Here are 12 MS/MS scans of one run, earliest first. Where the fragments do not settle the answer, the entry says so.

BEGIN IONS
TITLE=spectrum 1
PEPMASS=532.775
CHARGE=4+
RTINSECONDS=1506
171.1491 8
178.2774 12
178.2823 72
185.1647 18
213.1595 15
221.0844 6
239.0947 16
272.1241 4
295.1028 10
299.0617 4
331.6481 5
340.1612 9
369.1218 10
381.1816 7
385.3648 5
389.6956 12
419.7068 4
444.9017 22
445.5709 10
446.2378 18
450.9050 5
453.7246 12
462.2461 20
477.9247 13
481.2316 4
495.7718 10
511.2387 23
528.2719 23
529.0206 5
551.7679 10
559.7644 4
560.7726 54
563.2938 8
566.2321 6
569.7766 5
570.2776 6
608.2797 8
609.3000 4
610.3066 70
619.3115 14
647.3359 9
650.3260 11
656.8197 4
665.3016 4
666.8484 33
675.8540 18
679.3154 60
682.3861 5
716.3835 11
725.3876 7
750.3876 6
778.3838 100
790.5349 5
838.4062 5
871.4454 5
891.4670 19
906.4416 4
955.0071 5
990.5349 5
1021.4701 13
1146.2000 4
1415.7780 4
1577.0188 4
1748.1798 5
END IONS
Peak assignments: no assignments
Shortlist: unknown

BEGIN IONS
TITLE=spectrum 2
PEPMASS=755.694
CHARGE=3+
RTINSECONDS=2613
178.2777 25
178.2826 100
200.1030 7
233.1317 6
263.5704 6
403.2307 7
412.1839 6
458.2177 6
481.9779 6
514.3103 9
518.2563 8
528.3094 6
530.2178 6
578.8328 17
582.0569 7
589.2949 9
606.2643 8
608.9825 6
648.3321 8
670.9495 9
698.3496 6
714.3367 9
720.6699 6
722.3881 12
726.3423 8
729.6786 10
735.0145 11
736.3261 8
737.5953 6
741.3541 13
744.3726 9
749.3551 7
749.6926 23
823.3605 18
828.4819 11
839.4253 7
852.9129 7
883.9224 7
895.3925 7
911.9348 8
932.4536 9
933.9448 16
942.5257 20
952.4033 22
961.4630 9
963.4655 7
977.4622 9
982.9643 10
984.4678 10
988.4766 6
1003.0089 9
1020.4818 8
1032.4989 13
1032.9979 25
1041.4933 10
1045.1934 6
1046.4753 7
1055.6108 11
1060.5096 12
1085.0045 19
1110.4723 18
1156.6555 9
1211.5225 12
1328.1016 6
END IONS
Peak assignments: no assignments
Shortlist: not identified

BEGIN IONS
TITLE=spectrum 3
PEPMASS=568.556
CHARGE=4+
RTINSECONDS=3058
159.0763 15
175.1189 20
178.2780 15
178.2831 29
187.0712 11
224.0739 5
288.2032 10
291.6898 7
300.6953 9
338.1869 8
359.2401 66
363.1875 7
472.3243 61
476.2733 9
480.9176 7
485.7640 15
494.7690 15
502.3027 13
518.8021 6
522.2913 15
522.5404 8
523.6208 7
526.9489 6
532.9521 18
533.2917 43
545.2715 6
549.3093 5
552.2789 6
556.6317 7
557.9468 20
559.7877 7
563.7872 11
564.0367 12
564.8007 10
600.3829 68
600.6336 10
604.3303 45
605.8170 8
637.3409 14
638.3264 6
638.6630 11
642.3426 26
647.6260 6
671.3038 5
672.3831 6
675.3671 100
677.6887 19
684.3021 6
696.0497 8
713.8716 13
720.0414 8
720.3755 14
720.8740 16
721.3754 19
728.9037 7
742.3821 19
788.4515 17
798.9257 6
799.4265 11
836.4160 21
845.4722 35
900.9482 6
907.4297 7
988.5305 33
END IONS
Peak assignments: no assignments
Shortlist: no confident match

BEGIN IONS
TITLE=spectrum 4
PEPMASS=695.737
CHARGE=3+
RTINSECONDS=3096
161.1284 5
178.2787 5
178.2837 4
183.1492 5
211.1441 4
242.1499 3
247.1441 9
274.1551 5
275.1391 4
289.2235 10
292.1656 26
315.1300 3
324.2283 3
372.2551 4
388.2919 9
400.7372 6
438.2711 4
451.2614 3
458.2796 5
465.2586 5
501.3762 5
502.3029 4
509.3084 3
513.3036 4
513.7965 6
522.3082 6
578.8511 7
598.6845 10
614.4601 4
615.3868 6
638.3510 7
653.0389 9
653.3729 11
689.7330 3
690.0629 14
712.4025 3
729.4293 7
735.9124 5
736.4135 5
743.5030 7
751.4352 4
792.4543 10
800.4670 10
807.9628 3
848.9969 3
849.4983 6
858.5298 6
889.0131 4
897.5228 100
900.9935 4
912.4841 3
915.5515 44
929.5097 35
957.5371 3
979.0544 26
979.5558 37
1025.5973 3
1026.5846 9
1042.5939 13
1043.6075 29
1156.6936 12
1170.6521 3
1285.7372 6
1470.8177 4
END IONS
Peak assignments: no assignments
Shortlist: unidentified

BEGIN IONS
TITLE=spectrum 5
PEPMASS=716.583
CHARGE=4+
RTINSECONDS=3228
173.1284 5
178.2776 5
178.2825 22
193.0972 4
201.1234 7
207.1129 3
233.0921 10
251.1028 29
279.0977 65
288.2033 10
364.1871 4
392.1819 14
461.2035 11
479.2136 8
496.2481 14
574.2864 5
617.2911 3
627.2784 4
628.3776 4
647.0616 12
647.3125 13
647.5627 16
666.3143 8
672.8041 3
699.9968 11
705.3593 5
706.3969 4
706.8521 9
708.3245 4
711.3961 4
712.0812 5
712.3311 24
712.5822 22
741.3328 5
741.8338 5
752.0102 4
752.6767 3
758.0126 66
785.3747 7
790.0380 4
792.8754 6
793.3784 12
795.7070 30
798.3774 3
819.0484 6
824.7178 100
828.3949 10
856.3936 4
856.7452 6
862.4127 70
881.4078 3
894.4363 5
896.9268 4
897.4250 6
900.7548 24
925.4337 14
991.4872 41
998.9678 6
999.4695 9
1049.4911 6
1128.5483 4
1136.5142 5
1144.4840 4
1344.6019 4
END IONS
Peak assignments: no assignments
Shortlist: none found

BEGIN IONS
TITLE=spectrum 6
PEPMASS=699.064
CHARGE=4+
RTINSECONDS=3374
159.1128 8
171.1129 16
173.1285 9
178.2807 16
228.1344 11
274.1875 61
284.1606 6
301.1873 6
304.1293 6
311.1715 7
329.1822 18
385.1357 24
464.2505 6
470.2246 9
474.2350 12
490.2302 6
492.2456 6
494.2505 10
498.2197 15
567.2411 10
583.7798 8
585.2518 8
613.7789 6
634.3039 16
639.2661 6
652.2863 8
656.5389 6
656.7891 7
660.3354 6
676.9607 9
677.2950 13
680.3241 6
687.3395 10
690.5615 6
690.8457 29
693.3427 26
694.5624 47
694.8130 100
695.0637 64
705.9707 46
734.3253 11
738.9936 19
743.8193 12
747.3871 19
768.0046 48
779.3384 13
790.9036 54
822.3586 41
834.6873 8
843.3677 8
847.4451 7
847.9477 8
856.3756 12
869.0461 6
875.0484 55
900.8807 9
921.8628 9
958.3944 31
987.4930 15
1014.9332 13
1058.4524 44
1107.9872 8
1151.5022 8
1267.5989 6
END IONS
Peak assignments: y2 +VR 274.1875, y7 734.3253, y11^2 613.7789, y13^2 +ME 743.8193, y14^2 +A 779.3384, y15^2 +Q 843.3677, y16^2 +D 900.8807, y17^2 +D 958.3944, y17^3 639.2661, y18^2 +I 1014.9332, y18^3 676.9607, y19^2 +S 1058.4524, y19^3 705.9707, y20^2 +V 1107.9872, y20^3 738.9936, y21^2 +S 1151.5022, y21^3 768.0046, y22^3 +Y 822.3586, y24^3 +GT 875.0484, y24^4 656.5389, b2 +GL 171.1129, b3 +G 228.1344, b4 +T 329.1822, b5 +Y 492.2456, b4-18 311.1715, b5-18 474.2350, b7-18 660.3354, a4 301.1873, a5 464.2505, p-18^4 694.5624, p-17^4 694.8130, y24^4 M+1 656.7891, y18^3 M+1 677.2950, p-17^4 M+1 695.0637
Shortlist:
- GLGTYSVSIDDQAMEHFAHGC[+71.0371]GGDVR, 90%
Taxon: Bacillus subtilis

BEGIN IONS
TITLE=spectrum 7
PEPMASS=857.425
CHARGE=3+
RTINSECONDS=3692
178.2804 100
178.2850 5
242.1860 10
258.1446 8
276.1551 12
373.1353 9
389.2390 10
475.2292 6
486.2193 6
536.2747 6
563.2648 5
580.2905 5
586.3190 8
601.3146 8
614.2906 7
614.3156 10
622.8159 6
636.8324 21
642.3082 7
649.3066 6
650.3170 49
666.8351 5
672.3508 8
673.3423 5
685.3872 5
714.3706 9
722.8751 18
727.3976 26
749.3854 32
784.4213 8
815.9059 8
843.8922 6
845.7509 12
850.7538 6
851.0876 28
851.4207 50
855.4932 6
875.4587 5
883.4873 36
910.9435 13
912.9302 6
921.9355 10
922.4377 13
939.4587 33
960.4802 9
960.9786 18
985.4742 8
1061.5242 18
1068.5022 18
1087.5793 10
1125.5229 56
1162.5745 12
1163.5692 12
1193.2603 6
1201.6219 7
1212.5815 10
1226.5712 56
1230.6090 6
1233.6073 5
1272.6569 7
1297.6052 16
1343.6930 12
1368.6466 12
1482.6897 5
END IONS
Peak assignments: no assignments
Shortlist: unknown

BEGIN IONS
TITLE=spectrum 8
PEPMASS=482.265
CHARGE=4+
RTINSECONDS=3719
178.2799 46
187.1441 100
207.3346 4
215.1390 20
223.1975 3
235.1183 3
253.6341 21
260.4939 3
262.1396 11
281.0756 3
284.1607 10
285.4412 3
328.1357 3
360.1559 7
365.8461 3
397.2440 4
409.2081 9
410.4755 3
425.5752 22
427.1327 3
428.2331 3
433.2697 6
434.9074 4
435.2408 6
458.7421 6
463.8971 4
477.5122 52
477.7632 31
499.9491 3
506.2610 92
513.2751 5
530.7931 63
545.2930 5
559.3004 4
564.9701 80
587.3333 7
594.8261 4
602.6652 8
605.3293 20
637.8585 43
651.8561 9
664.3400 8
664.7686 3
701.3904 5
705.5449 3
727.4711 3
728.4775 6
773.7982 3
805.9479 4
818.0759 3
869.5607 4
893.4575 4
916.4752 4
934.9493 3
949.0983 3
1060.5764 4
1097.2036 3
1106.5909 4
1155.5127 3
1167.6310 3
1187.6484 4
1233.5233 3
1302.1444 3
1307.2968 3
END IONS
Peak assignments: no assignments
Shortlist: unassigned

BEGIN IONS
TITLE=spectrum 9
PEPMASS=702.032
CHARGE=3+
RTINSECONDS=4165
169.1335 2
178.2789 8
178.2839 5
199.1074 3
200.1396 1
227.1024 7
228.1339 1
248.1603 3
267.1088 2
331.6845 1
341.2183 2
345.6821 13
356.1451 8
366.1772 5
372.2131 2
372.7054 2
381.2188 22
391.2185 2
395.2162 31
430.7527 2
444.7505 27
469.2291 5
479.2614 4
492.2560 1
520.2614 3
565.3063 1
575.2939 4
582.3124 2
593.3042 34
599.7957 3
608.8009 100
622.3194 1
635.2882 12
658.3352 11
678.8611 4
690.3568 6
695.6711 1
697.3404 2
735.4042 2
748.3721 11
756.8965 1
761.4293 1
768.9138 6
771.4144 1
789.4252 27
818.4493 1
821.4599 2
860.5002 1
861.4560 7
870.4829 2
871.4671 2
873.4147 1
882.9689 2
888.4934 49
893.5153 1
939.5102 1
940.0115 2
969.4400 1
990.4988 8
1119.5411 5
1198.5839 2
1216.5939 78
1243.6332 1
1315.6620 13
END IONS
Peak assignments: no assignments
Shortlist: unidentified

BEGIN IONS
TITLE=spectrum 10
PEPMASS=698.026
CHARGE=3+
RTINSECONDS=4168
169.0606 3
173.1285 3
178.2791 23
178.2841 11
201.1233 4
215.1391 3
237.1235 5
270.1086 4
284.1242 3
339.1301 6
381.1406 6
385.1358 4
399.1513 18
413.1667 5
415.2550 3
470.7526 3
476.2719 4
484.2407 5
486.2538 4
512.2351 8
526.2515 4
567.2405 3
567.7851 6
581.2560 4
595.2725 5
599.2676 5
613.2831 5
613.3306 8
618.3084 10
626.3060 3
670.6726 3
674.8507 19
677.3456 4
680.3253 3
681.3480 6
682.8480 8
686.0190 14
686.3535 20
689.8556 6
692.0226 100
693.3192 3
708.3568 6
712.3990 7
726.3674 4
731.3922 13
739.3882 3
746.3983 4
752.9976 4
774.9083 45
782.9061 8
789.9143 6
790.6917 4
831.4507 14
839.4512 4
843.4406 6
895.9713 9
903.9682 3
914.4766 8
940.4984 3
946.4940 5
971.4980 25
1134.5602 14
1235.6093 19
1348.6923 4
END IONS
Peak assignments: no assignments
Shortlist: unassigned

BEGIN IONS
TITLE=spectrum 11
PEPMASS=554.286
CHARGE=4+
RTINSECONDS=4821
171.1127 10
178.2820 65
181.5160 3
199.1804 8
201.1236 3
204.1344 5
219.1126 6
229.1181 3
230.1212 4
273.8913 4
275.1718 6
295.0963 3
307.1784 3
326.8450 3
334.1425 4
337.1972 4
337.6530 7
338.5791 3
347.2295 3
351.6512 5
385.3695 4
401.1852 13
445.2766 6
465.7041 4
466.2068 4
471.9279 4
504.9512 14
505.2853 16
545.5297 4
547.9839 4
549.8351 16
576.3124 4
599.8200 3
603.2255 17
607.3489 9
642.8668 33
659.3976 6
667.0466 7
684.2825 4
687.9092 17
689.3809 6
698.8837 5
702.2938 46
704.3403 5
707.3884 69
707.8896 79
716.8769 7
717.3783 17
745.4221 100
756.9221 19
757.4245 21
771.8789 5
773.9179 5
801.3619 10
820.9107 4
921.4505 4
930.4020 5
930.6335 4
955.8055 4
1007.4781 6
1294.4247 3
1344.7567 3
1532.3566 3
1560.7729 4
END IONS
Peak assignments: y2 +GK 204.1344, y3 +A 275.1718, y5 +AV 445.2766, y7^2 +VE 337.1972, y11^2 549.8351, y12^2 +D 607.3489, y13^2 +A 642.8668, y14^2 +E 707.3884, y14^3 471.9279, y15^2 +V 756.9221, y15^3 504.9512, y17^3 +DV 576.3124, b5 603.2255, b6 +V 702.2938, b6^2 351.6512, b7 +V 801.3619, b7^2 401.1852, b8 +E 930.4020, b8^2 465.7041, b15^2 820.9107, b6-18 684.2825, b8^2 M+1 466.2068, y15^3 M+1 505.2853, y14^2 M+1 707.8896, y15^2 M+1 757.4245
Shortlist:
- DKEDDVVEADIRGVVEAVAGK, 90%
- DKEDDVVEADIRGVVEAAVGK, 5%
Taxon: Bacillus subtilis

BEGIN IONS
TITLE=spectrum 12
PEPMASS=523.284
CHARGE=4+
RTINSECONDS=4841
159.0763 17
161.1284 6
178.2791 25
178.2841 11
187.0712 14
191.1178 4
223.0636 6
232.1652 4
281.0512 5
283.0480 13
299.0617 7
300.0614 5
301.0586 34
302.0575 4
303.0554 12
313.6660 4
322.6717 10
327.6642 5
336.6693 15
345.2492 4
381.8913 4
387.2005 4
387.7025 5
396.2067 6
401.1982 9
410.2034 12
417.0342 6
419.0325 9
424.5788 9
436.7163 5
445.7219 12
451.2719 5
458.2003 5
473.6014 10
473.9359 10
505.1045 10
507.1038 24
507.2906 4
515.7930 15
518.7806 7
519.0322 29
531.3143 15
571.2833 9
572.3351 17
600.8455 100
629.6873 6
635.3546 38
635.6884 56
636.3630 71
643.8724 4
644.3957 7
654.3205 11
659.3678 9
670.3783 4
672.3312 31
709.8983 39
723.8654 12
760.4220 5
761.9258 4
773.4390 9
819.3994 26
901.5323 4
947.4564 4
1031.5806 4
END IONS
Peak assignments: no assignments
Shortlist: not identified

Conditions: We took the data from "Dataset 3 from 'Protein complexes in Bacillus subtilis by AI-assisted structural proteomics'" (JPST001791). Material from Bacillus subtilis subsp. subtilis str. 168 was analysed. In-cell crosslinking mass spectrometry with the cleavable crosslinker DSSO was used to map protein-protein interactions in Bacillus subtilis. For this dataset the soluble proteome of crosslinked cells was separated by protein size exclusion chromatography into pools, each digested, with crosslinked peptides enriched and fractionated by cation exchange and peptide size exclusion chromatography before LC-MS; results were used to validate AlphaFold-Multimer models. Recorded for this sample: strain: 168; material: cells, soluble proteome; treatment: in-cell crosslinking with DSSO; extract: crosslinked peptides enriched by cation exchange and size exclusion chromatography. Enzymatic digestion was performed using trypsin. What were the spectra measured on? Orbitrap Fusion Lumos.